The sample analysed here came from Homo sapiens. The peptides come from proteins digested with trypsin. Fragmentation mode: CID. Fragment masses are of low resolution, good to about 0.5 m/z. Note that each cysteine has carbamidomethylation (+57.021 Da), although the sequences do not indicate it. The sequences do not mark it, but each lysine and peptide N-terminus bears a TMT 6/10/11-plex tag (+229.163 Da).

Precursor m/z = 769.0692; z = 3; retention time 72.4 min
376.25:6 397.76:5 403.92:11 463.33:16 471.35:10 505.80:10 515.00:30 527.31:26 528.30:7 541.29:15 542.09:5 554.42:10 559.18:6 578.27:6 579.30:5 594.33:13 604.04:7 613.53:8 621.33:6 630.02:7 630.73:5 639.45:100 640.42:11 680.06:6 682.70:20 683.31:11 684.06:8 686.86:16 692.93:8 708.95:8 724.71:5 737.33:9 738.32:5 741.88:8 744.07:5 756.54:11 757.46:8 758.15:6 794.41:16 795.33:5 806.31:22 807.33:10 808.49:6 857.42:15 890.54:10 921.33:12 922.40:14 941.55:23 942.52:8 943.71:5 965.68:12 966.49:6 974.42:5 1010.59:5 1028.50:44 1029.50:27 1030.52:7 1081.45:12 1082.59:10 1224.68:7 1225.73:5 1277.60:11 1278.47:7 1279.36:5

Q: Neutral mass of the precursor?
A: From (m/z − 1.00728) × 3 we get 2304.186 Da.

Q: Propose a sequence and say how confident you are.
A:
* SPLPLGFSPVCDPMDSK	0.99

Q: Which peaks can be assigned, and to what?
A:
639.45  y9^2
1028.50  b8
515.00  b8^2
1029.50  b8+i
527.31  b3
941.55  b7
806.31  y5
682.70  y10^2
463.33  y2
794.41  b6
541.29  y7^2
922.40  b15^2
1081.45  y7
965.68  b16^2
921.33  y6
403.92  y5^2
756.54  y11^2
1277.60  y9
505.80  b8-18^2
1082.59  y7+i
807.33  y5+i
554.42  b9-18^2
471.35  b7^2
737.33  b5
942.52  b7+i
692.93  b11^2
1224.68  b10
1278.47  y9+i
528.30  b3+i
376.25  y1
578.27  y3
738.32  b5+i
795.33  b6+i
1010.59  b8-18
1225.73  b10+i

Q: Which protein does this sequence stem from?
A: Multivesicular body subunit 12A (MVB12A, Q96EY5), residues 80 to 96.

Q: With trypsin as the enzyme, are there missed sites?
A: Count: 0.

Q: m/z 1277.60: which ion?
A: m/z 1277.60 is y9: the last 9 residues (PVCDPMDSK), charge 1+.